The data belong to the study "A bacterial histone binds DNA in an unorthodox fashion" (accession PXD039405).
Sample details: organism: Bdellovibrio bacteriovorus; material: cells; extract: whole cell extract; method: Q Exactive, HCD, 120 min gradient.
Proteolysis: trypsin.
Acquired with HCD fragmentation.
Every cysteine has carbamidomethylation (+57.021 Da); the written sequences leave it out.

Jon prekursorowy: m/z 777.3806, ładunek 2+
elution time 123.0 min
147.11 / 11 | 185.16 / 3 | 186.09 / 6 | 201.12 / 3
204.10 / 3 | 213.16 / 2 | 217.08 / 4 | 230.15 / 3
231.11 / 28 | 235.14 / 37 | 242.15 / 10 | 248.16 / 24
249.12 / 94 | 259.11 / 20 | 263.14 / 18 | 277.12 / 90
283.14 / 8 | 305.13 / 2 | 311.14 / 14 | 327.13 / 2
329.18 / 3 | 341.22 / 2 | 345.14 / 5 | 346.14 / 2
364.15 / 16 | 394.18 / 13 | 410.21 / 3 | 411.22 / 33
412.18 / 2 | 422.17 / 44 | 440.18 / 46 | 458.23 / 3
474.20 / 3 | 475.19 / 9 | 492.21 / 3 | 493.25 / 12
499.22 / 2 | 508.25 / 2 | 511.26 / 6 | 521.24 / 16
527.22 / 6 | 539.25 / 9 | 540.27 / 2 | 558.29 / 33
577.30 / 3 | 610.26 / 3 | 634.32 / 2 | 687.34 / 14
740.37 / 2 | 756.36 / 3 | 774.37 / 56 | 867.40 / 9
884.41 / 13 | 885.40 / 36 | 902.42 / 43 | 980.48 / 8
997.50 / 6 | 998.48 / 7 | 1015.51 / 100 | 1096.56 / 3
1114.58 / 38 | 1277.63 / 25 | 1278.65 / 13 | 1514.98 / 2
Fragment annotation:
  147.11 y1 +K
  248.16 y2 +T
  411.22 y3 +Y
  558.29 y4 +F
  687.34 y5 +E
  774.37 y6 +S
  902.42 y7 +Q
  1015.51 y8 +L
  1114.58 y9 +V
  1277.63 y10 +Y
  277.12 b2 +EF
  440.18 b3 +Y
  539.25 b4 +V
  230.15 y2-H2O
  756.36 y6-H2O
  884.41 y7-H2O
  885.40 y7-NH3
  997.50 y8-H2O
  998.48 y8-NH3
  1096.56 y9-H2O
  259.11 b2-H2O
  422.17 b3-H2O
  521.24 b4-H2O
  634.32 b5-H2O
  249.12 a2
  412.18 a3
  511.26 a4
  185.16 VL-CO internal
  213.16 VL internal
  217.08 SE internal
  235.14 YV-CO internal
  242.15 LQ internal
  263.14 YV internal
  283.14 FY-CO internal
  311.14 FY internal
  327.13 QSE-H2O internal
  329.18 LQS internal
  341.22 VLQ internal
  345.14 QSE internal
  346.14 SEF-H2O internal
  364.15 SEF internal
  410.21 FYV internal
  458.23 LQSE internal
  492.21 QSEF internal
  527.22 SEFY internal
Peptide: EFYVLQSEFYTK
Posterior probability: 99%
Not ruled out: none
Molecular formula: C75H104N14O22
Calculated monoisotopic mass: 1552.7450 Da
Error: +1.1 ppm
Explained intensity: 88%
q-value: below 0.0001
Protein: Copper-containing nitrite reductase (B9G79_06270, A0A1Z3N6X4)
Taxon: Bdellovibrio bacteriovorus
Order not shown by the fragments: E1-F2